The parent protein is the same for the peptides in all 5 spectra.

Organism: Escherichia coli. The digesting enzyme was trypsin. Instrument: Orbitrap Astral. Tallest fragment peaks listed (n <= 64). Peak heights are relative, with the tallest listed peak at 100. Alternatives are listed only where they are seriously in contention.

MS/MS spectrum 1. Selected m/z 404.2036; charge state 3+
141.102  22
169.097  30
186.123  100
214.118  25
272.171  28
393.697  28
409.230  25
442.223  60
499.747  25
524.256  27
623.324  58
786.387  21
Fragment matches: 186.12 a2 | 214.12 b2 | 272.17 y2 | 393.70 y6(2+) | 409.23 y3 | 442.22 y7(2+) | 524.26 y4 | 623.32 y5 | 786.39 y6
Best match: NVNPYVDHPR (firm, 99%)

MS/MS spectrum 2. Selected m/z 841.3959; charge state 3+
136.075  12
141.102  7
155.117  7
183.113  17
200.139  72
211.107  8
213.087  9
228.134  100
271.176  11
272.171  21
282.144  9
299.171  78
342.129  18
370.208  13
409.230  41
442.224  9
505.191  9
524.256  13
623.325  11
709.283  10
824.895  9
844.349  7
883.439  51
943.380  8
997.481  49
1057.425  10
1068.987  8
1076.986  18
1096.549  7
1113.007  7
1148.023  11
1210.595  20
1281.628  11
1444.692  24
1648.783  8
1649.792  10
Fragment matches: 136.08 Y immonium | 200.14 a2 | 211.11 b2-17 | 213.09 int(PD) | 228.13 b2 | 271.18 a3 | 272.17 y2 | 282.14 b3-17 | 299.17 b3 | 342.13 int(PDE) | 370.21 b4 | 409.23 y3 | 442.22 y7(2+) | 505.19 int(PDEY) | 524.26 y4 | 623.33 y5 | 709.28 int(PDEYGF) | 824.90 y14(2+) | 883.44 y7 | 997.48 y8 | 1076.99 y18(2+) | 1096.55 y9 | 1148.02 y20(2+) | 1210.60 y10 | 1281.63 y11 | 1444.69 y12 | 1648.78 y14 | 1649.79 y14 13C
Best match: NLAAPDEYGFYANVNPYVDHPR (firm, 99%)

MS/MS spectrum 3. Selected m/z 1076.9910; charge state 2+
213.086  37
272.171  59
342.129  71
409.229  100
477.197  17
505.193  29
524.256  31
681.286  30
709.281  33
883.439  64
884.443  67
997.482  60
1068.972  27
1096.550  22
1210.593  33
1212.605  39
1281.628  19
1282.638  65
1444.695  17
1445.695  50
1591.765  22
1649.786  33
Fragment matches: 213.09 b2 | 272.17 y2 | 342.13 b3 | 409.23 y3 | 477.20 a4 | 505.19 b4 | 524.26 y4 | 681.29 a6 | 709.28 b6 | 883.44 y7 | 884.44 y7 13C | 997.48 y8 | 1096.55 y9 | 1210.59 y10 | 1281.63 y11 | 1444.70 y12 | 1591.77 y13
Best match: PDEYGFYANVNPYVDHPR (firm, 99%)

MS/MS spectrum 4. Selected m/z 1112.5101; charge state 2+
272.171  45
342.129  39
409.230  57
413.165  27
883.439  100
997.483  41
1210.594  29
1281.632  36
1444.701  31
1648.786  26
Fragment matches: 272.17 y2 | 342.13 int(PDE) | 409.23 y3 | 413.17 b4 | 883.44 y7 | 997.48 y8 | 1210.59 y10 | 1281.63 y11 | 1444.70 y12 | 1648.79 y14
Best match: APDEYGFYANVNPYVDHPR (firm, 99%)

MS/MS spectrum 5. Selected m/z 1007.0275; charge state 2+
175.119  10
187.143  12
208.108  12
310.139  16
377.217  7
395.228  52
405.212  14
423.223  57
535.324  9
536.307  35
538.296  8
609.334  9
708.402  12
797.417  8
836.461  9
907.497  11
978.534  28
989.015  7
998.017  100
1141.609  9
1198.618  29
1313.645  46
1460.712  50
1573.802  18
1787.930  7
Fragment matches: 175.12 y1 | 208.11 b2-18 | 310.14 b3-17 | 423.22 b4-17 | 535.32 b5-18 | 536.31 b5-17 | 538.30 y4 | 609.33 y5 | 708.40 y6 | 797.42 b7-18 | 836.46 y7 | 907.50 y8 | 978.53 y9 | 998.02 precursor-18(2+) | 1198.62 y11 | 1313.65 y12 | 1460.71 y13 | 1573.80 y14 | 1787.93 y16
Best match: QPTLLFN(+0.98)GYAAQVASLYR (firm, 99%)

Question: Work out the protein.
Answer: Protein-methionine-sulfoxide reductase catalytic subunit MsrP (msrP, P76342).

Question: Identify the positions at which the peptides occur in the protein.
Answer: NLAAPDEYGFYANVNPYVDHPR (268-289), APDEYGFYANVNPYVDHPR (271-289), PDEYGFYANVNPYVDHPR (272-289), NVNPYVDHPR (280-289), QPTLLFNGYAAQVASLYR (309-326).

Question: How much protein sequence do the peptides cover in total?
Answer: 12% of the sequence (40 out of 334 residues).